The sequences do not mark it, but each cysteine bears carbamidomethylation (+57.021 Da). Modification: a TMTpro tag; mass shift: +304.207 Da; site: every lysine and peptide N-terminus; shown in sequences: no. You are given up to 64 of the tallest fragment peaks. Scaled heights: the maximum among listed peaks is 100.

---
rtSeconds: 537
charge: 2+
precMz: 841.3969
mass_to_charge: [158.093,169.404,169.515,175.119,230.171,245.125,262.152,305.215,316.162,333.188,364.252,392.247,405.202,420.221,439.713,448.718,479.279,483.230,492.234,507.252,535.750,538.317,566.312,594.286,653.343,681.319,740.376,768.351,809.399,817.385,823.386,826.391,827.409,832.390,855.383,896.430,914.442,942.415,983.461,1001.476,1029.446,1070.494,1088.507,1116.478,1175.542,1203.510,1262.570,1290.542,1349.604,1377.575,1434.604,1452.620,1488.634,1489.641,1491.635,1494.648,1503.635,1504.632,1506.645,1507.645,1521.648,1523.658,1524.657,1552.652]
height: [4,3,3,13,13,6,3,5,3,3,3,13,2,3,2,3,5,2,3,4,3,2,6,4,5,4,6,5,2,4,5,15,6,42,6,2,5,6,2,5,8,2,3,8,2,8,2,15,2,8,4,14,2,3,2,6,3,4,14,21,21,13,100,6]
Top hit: SSSSSSSSSSSSASR
Confidence in the match: 99%
Monoisotopic mass: 1680.7723 Da; Cleavages seen: 14 of 14; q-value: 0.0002; Source protein: Heat shock protein beta-7 (Hspb7, P35385); Protein positions: 17-31; Protein's organism: Mus musculus; Order not shown by the fragments: none
Peak identities: {"175.119": "y1", "262.152": "y2", "333.188": "y3", "420.221": "y4", "507.252": "y5", "594.286": "y6", "681.319": "y7", "768.351": "y8", "855.383": "y9", "942.415": "y10", "1029.446": "y11", "1116.478": "y12", "1203.510": "y13", "1290.542": "y14", "392.247": "b1", "479.279": "b2", "566.312": "b3", "653.343": "b4", "740.376": "b5", "827.409": "b6", "914.442": "b7", "1001.476": "b8", "1088.507": "b9", "1175.542": "b10", "1262.570": "b11", "1349.604": "b12", "158.093": "y1-17", "245.125": "y2-17", "316.162": "y3-17", "809.399": "b6-18", "896.430": "b7-18", "983.461": "b8-18", "1070.494": "b9-18", "364.252": "a1", "538.317": "a3", "832.390": "prec-18(2+)", "305.215": "tag ion"}

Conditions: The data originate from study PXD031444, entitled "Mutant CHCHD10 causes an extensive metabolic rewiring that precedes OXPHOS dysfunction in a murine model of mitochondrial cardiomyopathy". The sample was prepared from Mus musculus. Recorded for this sample: material: heart. The proteins were cleaved with trypsin. The fragmentation method was HCD, and the measurements were made on Orbitrap Fusion Lumos.